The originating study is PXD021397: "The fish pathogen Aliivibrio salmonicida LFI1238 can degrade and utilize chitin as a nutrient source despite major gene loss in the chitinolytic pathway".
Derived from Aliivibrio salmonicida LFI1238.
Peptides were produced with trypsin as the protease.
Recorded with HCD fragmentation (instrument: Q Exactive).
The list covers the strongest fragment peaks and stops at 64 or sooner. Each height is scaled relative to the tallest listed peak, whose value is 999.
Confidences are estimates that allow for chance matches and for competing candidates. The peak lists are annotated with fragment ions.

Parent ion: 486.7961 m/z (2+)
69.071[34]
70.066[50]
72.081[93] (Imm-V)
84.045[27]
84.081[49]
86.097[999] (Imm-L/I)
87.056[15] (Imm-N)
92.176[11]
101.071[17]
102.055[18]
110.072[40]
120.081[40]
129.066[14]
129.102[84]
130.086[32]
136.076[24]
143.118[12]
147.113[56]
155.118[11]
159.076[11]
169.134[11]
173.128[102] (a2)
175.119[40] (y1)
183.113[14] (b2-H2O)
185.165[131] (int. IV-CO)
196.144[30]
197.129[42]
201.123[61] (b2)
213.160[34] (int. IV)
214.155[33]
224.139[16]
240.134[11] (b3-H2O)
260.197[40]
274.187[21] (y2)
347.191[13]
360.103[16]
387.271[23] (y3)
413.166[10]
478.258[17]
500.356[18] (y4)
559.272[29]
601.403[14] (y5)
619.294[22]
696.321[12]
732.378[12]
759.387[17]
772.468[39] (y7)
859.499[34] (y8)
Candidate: ISGNTLIVR
Match probability: 0.99
Next best: none found
Modifications: none
Error: +1.3 ppm
Matched intensity: 66%
Bond coverage: 7 of 8
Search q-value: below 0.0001
Protein's organism: Aliivibrio salmonicida
Measured neutral mass: 971.578 Da